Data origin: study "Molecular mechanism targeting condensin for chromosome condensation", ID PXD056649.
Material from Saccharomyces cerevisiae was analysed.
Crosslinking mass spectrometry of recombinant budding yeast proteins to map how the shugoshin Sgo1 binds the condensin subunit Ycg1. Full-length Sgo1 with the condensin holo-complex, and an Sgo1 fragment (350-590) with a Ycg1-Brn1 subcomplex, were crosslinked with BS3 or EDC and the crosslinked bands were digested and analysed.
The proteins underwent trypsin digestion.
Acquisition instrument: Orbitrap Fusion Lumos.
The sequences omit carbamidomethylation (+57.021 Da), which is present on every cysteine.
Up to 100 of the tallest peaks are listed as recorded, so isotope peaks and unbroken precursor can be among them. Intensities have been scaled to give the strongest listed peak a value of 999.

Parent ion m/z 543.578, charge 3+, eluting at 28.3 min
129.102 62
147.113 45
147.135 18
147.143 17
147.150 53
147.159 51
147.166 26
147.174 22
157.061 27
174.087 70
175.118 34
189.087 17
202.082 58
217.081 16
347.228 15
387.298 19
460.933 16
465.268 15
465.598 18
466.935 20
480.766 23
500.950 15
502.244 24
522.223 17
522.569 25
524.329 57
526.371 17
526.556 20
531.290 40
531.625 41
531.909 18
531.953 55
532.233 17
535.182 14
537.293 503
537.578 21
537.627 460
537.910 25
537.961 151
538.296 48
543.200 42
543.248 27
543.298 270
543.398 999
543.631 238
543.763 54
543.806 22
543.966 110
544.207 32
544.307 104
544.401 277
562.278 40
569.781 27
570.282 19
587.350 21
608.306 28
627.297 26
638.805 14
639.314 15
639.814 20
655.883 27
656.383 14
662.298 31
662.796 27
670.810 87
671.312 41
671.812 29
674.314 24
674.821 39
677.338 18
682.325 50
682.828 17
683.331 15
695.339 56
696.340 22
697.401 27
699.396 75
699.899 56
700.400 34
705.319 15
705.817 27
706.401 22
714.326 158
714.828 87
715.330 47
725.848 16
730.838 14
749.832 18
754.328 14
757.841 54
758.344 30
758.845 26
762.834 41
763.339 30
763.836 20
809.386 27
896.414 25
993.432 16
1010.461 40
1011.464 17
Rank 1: NSSSDKNSNSNM[Oxidation]SLK [0.99]
Mods: oxidation on M12
Molecular formula: C61H105N21O29S
Theoretical neutral mass: 1627.7108 Da
Intensity explained: 24%
Ions assigned:
147.113 → y1 +K
347.228 → y3 +SL
608.306 → y5 +NM[Oxidation]
695.339 → y6 +S
809.386 → y7 +N
896.414 → y8 +S
1010.461 → y9 +N
569.781 → y10 2+ +K
627.297 → y11 2+ +D
670.810 → y12 2+ +S
714.326 → y13 2+ +S
757.841 → y14 2+ +S
202.082 → b2 +NS
129.102 → y1-H2O
544.307 → y5-CH4SO
993.432 → y9-NH3
662.298 → y12-NH3 2+
682.325 → y13-CH4SO 2+
705.319 → y13-H2O 2+
705.817 → y13-NH3 2+
174.087 → a2
537.578 → p-H2O 3+
537.910 → p-H2O 3+ isotope
570.282 → y10 2+ isotope
662.796 → y12-NH3 2+ isotope
671.312 → y12 2+ isotope
671.812 → y12 2+ 2nd isotope
682.828 → y13-CH4SO 2+ isotope
683.331 → y13-CH4SO 2+ 2nd isotope
696.340 → y6 isotope
714.828 → y13 2+ isotope
715.330 → y13 2+ 2nd isotope
758.344 → y14 2+ isotope
758.845 → y14 2+ 2nd isotope
1011.464 → y9 isotope